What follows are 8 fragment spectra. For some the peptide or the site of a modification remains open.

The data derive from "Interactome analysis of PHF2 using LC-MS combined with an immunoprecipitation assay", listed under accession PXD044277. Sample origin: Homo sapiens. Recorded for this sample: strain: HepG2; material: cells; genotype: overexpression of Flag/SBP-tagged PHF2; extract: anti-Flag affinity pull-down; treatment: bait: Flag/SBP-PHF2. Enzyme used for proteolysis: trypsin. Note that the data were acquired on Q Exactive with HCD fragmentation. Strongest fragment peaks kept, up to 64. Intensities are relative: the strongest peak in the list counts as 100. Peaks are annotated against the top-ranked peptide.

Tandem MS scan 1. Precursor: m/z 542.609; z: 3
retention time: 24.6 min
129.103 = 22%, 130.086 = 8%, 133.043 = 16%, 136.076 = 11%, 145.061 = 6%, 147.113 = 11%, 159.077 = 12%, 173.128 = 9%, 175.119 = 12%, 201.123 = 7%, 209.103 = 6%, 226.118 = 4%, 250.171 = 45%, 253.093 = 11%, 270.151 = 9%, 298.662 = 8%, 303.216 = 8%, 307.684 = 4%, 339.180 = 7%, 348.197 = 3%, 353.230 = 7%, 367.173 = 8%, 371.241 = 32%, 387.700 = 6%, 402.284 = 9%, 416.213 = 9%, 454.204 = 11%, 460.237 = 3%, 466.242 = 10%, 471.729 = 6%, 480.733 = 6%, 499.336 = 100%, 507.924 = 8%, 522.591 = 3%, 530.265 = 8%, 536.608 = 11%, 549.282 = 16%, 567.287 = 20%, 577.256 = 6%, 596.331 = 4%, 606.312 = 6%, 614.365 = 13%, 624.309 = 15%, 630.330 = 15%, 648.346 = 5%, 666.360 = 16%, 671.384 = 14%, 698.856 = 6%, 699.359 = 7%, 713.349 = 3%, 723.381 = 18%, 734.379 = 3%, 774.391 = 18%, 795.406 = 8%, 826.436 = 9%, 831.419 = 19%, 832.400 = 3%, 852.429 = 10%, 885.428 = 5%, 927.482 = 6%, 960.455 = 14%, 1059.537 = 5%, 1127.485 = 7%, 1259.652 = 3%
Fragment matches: 147.113: y1 | 303.216: y2 | 402.284: y3 | 499.336: y4 | 250.171: y4++ | 614.365: y5 | 307.684: y5++ | 774.391: y6 | 387.700: y6++ | 960.455: y7 | 480.733: y7++ | 1059.537: y8 | 530.265: y8++ | 1259.652: y10 | 630.330: y10++ | 698.856: y11++ | 466.242: y11+++ | 734.379: y12++ | 159.077: b2 | 367.173: b4 | 454.204: b5 | 567.287: b6 | 666.360: b7 | 852.429: b8 | 1127.485: b10 | 129.103: y1-H2O | 130.086: y1-NH3 | 471.729: y7-H2O++ | 549.282: b6-H2O | 648.346: b7-H2O | 339.180: a4 | 536.608: precursor-H2O+++ | 173.128: int SI-CO | 201.123: int SI | 209.103: int AH | 353.230: int PVR | 133.043: imm. C(cam) | 699.359: y11++ 13C
Call: ASAHSIVE(cam)C(cam)DPVRK 0.60; alternatively ASAHSIVEC(cam)D(cam)PVRK 0.15
Too few site-determining ions to place the modification firmly.

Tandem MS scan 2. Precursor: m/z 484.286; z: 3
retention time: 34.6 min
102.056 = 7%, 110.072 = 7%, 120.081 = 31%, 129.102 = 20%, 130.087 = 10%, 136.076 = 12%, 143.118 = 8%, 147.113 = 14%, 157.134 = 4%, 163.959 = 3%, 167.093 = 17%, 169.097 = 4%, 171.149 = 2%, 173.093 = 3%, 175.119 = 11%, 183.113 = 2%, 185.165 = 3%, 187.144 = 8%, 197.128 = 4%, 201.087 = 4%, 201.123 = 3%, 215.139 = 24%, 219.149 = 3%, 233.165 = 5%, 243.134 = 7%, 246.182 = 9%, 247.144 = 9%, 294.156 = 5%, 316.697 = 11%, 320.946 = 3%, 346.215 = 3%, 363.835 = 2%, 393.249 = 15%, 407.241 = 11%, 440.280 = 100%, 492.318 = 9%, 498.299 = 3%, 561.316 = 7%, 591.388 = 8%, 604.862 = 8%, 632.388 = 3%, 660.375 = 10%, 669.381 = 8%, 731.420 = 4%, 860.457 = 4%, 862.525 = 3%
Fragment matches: 147.113: y1 | 246.182: y2 | 393.249: y3 | 197.128: y3++ | 492.318: y4 | 591.388: y5 | 669.381: y12++ | 407.241: b3 | 561.316: b5 | 660.375: b6 | 731.420: b7 | 860.457: b8 | 129.102: y1-H2O | 130.087: y1-NH3 | 185.165: a2 | 632.388: a6 | 346.215: int VVF | 102.056: imm. E | 110.072: imm. H | 120.081: imm. F
Call: LVH(cam)PGVAEVVFVK 0.55; alternatively (cam)-LVHPGVAEVVFVK 0.15
Too few site-determining ions to place the modification firmly.

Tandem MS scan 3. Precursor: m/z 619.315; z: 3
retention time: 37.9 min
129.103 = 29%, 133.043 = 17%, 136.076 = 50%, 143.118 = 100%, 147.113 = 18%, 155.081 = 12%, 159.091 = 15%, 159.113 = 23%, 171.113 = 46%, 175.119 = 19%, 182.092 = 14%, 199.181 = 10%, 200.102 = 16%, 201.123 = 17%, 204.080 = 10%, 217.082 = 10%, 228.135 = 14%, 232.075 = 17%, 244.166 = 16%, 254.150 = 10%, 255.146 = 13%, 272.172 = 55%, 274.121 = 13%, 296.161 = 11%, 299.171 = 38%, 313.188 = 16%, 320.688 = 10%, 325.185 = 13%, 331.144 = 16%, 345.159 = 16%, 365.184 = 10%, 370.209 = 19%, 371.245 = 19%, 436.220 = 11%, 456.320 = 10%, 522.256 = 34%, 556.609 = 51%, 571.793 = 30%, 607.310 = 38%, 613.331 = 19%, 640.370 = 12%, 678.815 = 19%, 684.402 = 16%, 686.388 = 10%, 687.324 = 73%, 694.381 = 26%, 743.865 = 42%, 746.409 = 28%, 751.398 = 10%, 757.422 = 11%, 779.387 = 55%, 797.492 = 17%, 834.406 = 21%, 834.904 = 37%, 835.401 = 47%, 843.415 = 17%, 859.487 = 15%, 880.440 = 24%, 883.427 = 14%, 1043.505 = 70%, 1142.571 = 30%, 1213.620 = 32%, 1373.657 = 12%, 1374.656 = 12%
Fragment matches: 175.119: y1 | 272.172: y2 | 371.245: y3 | 751.398: y5 | 880.440: y6 | 1043.505: y7 | 522.256: y7++ | 1142.571: y8 | 571.793: y8++ | 1213.620: y9 | 607.310: y9++ | 1373.657: y10 | 687.324: y10++ | 743.865: y11++ | 779.387: y12++ | 843.415: y13++ | 171.113: b2 | 299.171: b3 | 370.209: b4 | 255.146: y2-NH3 | 678.815: y10-NH3++ | 834.406: y13-H2O++ | 834.904: y13-NH3++ | 143.118: a2 | 200.102: int QA | 204.080: int C(cam)A-CO | 228.135: int VQ | 232.075: int C(cam)A | 274.121: int LC(cam) | 313.188: int QAL | 331.144: int C(cam)AV | 345.159: int ALC(cam) | 133.043: imm. C(cam) | 136.076: imm. Y | 159.091: imm. W | 835.401: y13-NH3++ 13C | 1374.656: y10 13C
Call: AVQALC(cam)AVYEH(cam)WVPR 0.40; alternatively AVQALC(cam)AVYE(cam)HWVPR 0.35
Too few site-determining ions to place the modification firmly.

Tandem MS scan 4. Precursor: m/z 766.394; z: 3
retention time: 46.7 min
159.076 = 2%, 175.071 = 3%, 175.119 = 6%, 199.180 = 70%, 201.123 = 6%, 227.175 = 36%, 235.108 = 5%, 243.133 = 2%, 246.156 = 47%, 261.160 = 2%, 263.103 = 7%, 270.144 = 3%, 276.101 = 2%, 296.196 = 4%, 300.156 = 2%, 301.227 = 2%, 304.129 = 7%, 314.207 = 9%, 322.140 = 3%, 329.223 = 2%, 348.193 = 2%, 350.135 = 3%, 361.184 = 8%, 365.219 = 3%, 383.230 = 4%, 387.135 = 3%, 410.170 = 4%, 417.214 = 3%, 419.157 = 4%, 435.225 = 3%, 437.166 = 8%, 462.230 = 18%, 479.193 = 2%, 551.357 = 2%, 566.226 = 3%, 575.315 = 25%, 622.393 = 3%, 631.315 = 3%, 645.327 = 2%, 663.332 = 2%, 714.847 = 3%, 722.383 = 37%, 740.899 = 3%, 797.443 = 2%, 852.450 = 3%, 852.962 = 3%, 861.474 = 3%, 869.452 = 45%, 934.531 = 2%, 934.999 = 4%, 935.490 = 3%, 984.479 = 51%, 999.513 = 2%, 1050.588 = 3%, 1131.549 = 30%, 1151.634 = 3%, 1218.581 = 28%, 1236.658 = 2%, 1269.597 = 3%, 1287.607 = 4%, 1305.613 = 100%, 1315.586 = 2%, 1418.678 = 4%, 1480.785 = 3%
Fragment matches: 551.357: y4 | 622.393: y5 | 1050.588: y8 | 1151.634: y9 | 1480.785: y12 | 740.899: y12++ | 797.443: y13++ | 861.474: y14++ | 934.999: y15++ | 999.513: y16++ | 300.156: b3 | 852.962: y14-NH3++ | 159.076: a2
Call: ADLEM(ox)QIESLTEE(cam)LAYLKK 0.20; alternatively ADLEM(ox)QIESLTE(cam)ELAYLKK 0.20
Too few site-determining ions to place the modification firmly.

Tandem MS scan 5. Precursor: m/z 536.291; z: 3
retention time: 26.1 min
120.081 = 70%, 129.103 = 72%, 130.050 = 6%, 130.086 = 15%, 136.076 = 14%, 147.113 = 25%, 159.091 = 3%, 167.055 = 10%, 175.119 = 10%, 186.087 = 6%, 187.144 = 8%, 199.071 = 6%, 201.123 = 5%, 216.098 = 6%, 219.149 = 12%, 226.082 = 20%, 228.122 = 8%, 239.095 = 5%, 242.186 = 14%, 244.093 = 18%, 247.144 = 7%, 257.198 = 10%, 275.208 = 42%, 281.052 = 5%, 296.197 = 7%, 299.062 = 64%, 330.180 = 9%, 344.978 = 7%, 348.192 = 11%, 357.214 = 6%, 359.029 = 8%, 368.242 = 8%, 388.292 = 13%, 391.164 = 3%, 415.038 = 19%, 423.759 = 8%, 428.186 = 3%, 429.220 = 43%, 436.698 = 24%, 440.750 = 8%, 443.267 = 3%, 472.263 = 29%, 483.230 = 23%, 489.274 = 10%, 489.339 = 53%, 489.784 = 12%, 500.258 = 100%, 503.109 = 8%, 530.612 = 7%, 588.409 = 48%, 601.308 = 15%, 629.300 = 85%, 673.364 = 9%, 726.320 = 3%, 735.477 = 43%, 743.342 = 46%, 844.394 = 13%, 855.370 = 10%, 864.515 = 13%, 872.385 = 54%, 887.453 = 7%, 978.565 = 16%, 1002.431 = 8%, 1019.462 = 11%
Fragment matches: 147.113: y1 | 275.208: y2 | 388.292: y3 | 489.339: y4 | 588.409: y5 | 735.477: y6 | 368.242: y6++ | 864.515: y7 | 978.565: y8 | 489.784: y8++ | 429.220: b3 | 500.258: b4 | 629.300: b5 | 743.342: b6 | 872.385: b7 | 436.698: b7++ | 1019.462: b8 | 129.103: y1-H2O | 130.086: y1-NH3 | 257.198: y2-H2O | 423.759: y7-H2O++ | 483.230: b4-NH3 | 726.320: b6-NH3 | 428.186: b7-NH3++ | 1002.431: b8-NH3 | 472.263: a4 | 601.308: a5 | 844.394: a7 | 530.612: precursor-NH3+++ | 186.087: int NA | 201.123: int VT | 216.098: int TN | 219.149: int FV-CO | 226.082: int EN-H2O | 242.186: int IK | 244.093: int EN | 247.144: int FV | 330.180: int FVT-H2O | 348.192: int FVT | 391.164: int NEF | 120.081: imm. F
Call: (cam)-RTNAENEFVTIKK 0.60

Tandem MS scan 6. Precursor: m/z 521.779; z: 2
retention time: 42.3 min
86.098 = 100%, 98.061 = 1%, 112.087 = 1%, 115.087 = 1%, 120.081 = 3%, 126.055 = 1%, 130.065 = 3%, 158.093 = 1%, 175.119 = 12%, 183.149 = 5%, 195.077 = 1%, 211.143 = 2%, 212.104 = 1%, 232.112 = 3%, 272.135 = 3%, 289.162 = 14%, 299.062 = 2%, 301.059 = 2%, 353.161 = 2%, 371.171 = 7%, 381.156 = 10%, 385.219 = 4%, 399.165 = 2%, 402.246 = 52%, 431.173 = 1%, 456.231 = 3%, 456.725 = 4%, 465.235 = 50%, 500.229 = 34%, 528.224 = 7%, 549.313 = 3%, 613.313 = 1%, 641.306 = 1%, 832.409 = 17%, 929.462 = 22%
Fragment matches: 175.119: y1 | 289.162: y2 | 402.246: y3 | 549.313: y4 | 832.409: y6 | 929.462: y7 | 465.235: y7++ | 211.143: b2 | 641.306: b5 | 158.093: y1-NH3 | 272.135: y2-NH3 | 385.219: y3-NH3 | 456.231: y7-H2O++ | 456.725: y7-NH3++ | 183.149: a2 | 613.313: a5 | 195.077: int PD(-h2o) | 381.156: int PD(-h2o)W | 431.173: int D(-h2o)WF | 528.224: int PD(-h2o)WF | 86.098: imm. L/I | 112.087: imm. R-NH3 | 120.081: imm. F
Call: IPD(-h2o)WFLNR 0.90
Calculated mass: 1041.5396 Da; Explained intensity: 84%; From protein: Small ribosomal subunit protein uS13 (RPS18, P62269); Protein positions: 79-86; Protein's organism: Homo sapiens

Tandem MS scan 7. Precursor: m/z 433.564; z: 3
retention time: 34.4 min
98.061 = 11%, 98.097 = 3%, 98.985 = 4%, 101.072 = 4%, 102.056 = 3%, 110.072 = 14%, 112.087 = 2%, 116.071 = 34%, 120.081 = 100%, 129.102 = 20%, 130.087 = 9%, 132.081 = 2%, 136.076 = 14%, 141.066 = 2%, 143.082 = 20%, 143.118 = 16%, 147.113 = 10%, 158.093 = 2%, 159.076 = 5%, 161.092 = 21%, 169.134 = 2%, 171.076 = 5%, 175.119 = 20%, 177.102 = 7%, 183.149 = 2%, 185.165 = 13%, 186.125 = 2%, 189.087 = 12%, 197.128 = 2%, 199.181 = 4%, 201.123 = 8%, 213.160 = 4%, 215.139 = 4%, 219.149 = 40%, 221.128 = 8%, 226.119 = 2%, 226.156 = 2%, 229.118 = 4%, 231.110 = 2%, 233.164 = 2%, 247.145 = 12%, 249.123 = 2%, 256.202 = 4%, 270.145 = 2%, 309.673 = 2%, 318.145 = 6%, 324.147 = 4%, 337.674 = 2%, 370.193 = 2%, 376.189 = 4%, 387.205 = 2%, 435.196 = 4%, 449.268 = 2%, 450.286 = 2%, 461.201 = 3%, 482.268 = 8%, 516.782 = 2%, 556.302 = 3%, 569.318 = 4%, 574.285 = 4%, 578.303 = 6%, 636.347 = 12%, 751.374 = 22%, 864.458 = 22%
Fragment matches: 175.119: y1 | 450.286: y3 | 636.347: y4 | 751.374: y5 | 376.189: y5++ | 864.458: y6 | 482.268: y7++ | 189.087: b2 | 158.093: y1-NH3 | 309.673: y4-H2O++ | 171.076: b2-H2O | 318.145: b3-H2O | 161.092: a2 | 185.165: int VL-CO | 201.123: int LD-CO | 213.160: int VL | 219.149: int FV-CO | 221.128: int TF-CO | 229.118: int LD | 247.145: int FV | 249.123: int TF | 112.087: imm. R-NH3 | 120.081: imm. F
Call: STFVLDE(cam)FKR 0.70; alternatively STFVLDEFK(cam)R 0.05
Too few site-determining ions to place the modification firmly.

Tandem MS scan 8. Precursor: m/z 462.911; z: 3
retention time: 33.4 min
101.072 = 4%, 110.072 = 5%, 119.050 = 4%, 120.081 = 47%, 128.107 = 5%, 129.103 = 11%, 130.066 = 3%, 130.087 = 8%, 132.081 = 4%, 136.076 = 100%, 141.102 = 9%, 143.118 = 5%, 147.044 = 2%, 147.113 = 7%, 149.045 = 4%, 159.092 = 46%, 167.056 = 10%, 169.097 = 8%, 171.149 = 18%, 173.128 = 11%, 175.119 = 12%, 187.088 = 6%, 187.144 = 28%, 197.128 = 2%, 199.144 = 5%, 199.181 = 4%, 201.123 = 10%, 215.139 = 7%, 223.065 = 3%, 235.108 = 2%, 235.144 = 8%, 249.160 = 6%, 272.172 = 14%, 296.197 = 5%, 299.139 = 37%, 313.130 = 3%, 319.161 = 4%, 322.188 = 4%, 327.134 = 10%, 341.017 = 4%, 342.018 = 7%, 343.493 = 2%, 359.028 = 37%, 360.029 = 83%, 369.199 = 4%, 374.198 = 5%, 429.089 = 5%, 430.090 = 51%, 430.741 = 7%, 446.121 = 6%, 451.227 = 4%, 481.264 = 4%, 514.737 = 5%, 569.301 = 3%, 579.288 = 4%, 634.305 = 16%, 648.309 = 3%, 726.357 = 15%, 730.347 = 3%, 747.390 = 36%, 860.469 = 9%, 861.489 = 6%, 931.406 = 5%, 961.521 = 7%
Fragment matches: 175.119: y1 | 369.199: y3 | 634.305: y6 | 747.390: y7 | 374.198: y7++ | 860.469: y8 | 430.741: y8++ | 961.521: y9 | 481.264: y9++ | 327.134: b2 | 299.139: a2 | 110.072: imm. H | 136.076: imm. Y
Call: YYVTIID(-h2o)APGHR 0.85
Calculated mass: 1385.7092 Da; Explained intensity: 31%